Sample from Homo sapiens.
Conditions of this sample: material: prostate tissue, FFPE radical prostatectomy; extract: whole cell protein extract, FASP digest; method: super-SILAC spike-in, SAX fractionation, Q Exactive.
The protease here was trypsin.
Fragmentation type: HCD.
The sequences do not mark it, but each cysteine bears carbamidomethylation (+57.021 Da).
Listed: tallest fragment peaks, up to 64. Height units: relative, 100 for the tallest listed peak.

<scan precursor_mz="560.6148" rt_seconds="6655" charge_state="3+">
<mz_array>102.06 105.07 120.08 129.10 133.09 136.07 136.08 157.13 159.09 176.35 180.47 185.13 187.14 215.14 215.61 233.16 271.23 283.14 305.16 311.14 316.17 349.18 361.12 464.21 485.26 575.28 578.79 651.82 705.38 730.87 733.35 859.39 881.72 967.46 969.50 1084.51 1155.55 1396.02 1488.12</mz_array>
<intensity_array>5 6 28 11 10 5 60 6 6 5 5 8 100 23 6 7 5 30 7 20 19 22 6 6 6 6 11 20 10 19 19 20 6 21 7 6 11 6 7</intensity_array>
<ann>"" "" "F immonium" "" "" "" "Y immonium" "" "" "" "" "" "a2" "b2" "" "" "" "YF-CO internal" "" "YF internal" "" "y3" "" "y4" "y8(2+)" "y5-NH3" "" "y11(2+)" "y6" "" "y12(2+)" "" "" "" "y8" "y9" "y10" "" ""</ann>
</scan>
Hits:
* TLYFADTYLKDSSR | almost certain
Modified residues: none | Matched intensity: 64% | Bond coverage: 8 of 13 | Protein: LLGL scribble cell polarity complex component 2 (LLGL2, Q6P1M3) | Organism: Homo sapiens | Observed mass: 1678.823 Da